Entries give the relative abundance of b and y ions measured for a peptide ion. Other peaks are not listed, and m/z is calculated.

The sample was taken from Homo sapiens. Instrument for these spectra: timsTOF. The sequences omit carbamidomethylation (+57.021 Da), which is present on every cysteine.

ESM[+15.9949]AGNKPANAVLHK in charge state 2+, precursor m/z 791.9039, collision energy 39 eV
284.172; I=767 [y2] / 397.256; I=544 [y3] / 567.361; I=622 [y5] / 681.404; I=367 [y6] /
849.494; I=1000 [y8] / 1087.484; I=733 [b11]

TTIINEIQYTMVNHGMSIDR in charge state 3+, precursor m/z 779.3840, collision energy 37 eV
316.187; I=740 [b3] / 403.230; I=789 [y3] / 429.271; I=577 [b4] / 490.262; I=1000 [y4] /
514.751; I=252 [y9²⁺] / 580.271; I=423 [y10²⁺] / 621.302; I=301 [y5] / 630.795; I=1000 [y11²⁺] /
672.356; I=382 [b6] / 678.324; I=455 [y6] / 712.326; I=870 [y12²⁺] / 776.356; I=675 [y13²⁺] /
785.440; I=577 [b7] / 815.383; I=228 [y7] / 832.898; I=772 [y14²⁺] / 897.419; I=618 [y15²⁺] /
929.426; I=902 [y8] / 954.441; I=691 [y16²⁺] / 1010.983; I=715 [y17²⁺] / 1028.494; I=390 [y9] /
1067.525; I=423 [y18²⁺] / 1159.535; I=561 [y10] / 1260.582; I=699 [y11]

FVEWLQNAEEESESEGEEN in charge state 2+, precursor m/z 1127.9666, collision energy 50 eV
376.187; I=825 [b3] / 562.266; I=680 [b4] / 664.242; I=398 [y6] / 675.350; I=932 [b5] /
793.285; I=1000 [y7] / 803.409; I=495 [b6] / 880.317; I=777 [y8] / 917.452; I=738 [b7] /
1009.359; I=350 [y9] / 1117.531; I=417 [b9] / 1138.402; I=369 [y10]

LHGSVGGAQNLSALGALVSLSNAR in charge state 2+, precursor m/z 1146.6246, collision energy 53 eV
395.204; I=1000 [b4] / 447.231; I=848 [y4] / 494.272; I=390 [b5] / 551.294; I=590 [b6] /
560.315; I=771 [y5] / 608.315; I=638 [b7] / 679.352; I=505 [b8] / 746.416; I=171 [y7] /
807.411; I=486 [b9] / 987.558; I=505 [y10] / 1034.538; I=438 [b11] / 1100.642; I=229 [y11] /
1305.691; I=267 [b14] / 1485.838; I=590 [y15] / 1645.902; I=238 [b18]

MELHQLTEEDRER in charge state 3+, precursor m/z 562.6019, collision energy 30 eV
261.090; I=188 [b2] / 288.148; I=434 [y4²⁺] / 511.233; I=631 [b4] / 524.257; I=565 [y8²⁺] /
588.286; I=279 [y9²⁺] / 639.292; I=558 [b5] / 656.816; I=705 [y10²⁺] / 704.332; I=574 [y5] /
713.358; I=377 [y11²⁺] / 777.879; I=1000 [y12²⁺]

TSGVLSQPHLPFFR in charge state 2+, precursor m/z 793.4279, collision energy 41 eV
246.108; I=361 [b3] / 345.177; I=387 [b4] / 469.256; I=1000 [y3] / 545.293; I=703 [b6] /
566.309; I=684 [y4] / 673.352; I=219 [b7] / 679.393; I=329 [y5] / 816.452; I=174 [y6] /
907.463; I=71 [b9] / 913.504; I=548 [y7] / 1020.547; I=245 [b10] / 1041.563; I=161 [y8] /
1128.595; I=387 [y9] / 1241.679; I=406 [y10]

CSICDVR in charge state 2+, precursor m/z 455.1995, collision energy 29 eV
274.187; I=439 [y2] / 361.154; I=256 [b3] / 389.214; I=431 [y3] / 549.245; I=198 [y4] /
662.329; I=344 [y5] / 735.280; I=214 [b6] / 749.361; I=1000 [y6]

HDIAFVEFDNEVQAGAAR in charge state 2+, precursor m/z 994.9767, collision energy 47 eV
253.093; I=1000 [b2] / 317.193; I=408 [y3] / 366.177; I=803 [b3] / 374.215; I=493 [y4] /
437.214; I=937 [b4] / 445.252; I=380 [y5] / 573.310; I=324 [y6] / 584.283; I=958 [b5] /
672.379; I=444 [y7] / 683.351; I=873 [b6] / 812.394; I=296 [b7] / 915.464; I=373 [y9] /
959.462; I=282 [b8] / 1030.491; I=296 [y10] / 1177.560; I=852 [y11] / 1306.602; I=183 [y12] /
1317.575; I=232 [b11] / 1405.671; I=479 [y13] / 1552.739; I=148 [y14] / 1623.776; I=655 [y15]

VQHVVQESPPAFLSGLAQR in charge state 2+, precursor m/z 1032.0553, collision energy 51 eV
365.193; I=730 [b3] / 464.262; I=888 [b4] / 563.330; I=292 [b5] / 631.352; I=910 [y6] /
691.389; I=854 [b6] / 744.436; I=259 [y7] / 820.431; I=618 [b7] / 907.463; I=1000 [b8] /
1156.647; I=528 [y11]